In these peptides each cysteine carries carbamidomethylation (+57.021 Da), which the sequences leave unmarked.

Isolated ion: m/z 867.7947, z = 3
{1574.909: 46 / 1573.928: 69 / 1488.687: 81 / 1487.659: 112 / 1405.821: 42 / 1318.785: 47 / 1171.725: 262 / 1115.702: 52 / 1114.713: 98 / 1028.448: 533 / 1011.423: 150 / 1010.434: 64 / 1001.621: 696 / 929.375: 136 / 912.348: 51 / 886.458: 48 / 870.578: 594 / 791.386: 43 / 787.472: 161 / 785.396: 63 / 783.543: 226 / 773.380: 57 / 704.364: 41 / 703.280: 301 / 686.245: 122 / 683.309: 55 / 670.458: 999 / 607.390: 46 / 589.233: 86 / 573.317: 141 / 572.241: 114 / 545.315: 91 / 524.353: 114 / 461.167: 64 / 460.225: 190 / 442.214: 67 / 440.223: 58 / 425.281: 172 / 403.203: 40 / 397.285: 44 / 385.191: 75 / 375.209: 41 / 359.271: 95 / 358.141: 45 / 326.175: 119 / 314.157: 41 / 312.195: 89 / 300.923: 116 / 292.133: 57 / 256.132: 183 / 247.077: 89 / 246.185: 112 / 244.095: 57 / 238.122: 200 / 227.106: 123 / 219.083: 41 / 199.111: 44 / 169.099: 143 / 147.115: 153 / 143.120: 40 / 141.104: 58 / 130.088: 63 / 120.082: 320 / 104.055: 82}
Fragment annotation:
mz,ion
104.055,immonium M
120.082,immonium F
130.088,y1-NH3
141.104,int(PA-CO)
147.115,y1
169.099,int(PA)
199.111,int(PT)
219.083,a2
227.106,int(PE)
238.122,int(PAS-H2O)
244.095,int(DQ)
246.185,y2
247.077,b2
256.132,int(PAS)
292.133,int(SFG)
312.195,int(IPT)
326.175,int(PEV)
358.141,int(DQN)
359.271,y3
403.203,int(PASF)
425.281,int(IPTL)
460.225,int(PASFG)
461.167,b4
524.353,int(PTLLV)
589.233,b5
670.458,y6
686.245,b6-NH3
703.280,b6
783.543,y7
787.472,y15^2
870.578,y8
912.348,b8-NH3
929.375,b8
1001.621,y9
1010.434,b9-H2O
1011.423,b9-NH3
1028.448,b9
1114.713,y10
1171.725,y11
1318.785,y12
1405.821,y13
1487.659,b14
1573.928,y15
Best match: MDVDQNPEVPASFGIMSIPTLLVK - firm, 99%
Mods: none
Formula: C116H189N27O36S2
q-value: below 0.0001
Order not fixed by the main ion series: M1-D2, V3-D4, P7-E8, P10-A11, P19-L21

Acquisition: Experimental condition: material: bacterial cells; medium: meat simulation medium; time: exponential growth phase. Proteins were proteolysed with trypsin. Note that the data were acquired on Q Exactive HF-X with HCD fragmentation.